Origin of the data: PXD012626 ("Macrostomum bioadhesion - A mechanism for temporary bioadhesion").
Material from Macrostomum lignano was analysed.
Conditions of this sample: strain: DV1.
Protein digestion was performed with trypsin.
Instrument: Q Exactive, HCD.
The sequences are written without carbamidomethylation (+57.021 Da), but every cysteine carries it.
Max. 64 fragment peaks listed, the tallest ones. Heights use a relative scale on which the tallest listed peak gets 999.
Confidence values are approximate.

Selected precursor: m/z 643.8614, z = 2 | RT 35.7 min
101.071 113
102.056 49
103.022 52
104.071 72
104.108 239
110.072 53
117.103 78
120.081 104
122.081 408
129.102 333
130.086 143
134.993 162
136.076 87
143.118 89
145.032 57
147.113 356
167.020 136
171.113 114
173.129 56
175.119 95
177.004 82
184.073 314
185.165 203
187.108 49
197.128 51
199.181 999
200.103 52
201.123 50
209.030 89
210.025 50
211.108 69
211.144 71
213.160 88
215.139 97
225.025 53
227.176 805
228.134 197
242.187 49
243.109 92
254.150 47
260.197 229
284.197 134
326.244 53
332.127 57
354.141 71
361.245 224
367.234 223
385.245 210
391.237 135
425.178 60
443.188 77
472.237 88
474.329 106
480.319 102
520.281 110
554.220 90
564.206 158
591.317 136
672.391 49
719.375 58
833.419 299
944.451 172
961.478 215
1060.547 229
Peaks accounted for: 147.113: y(1) +K | 260.197: y(2) +I | 391.237: y(3) +M | 520.281: y(4) +E | 591.317: y(5) +A | 719.375: y(6) +Q | 833.419: y(7) +N | 961.478: y(8) +Q | 1060.547: y(9) +V | 227.176: b(2) +LL | 326.244: b(3) +V | 129.102: y(1)-H2O | 130.086: y(1)-NH3 | 242.187: y(2)-H2O | 944.451: y(8)-NH3 | 472.237: y(8)-H2O(2+) | 199.181: a(2) | 185.165: int LV-CO | 200.103: int QA | 213.160: int LV | 228.134: int VQ | 243.109: int QN | 332.127: int AEM | 443.188: int NQAE | 101.071: immonium Q | 102.056: immonium E
ID: LLVQNQAEMIK
Match confidence: confident, 99%
PTMs: none; Monoisotopic mass: 1285.7064 Da; Precursor error: +1.4 ppm; Matched intensity: 56%; Backbone bonds with an ion: 9 of 10; Source protein: ADP/ATP translocase (BOX15_Mlig015634g1, A0A267FYQ0); Position in protein: 39-49; Protein's organism: Macrostomum lignano; Order taken from the database: none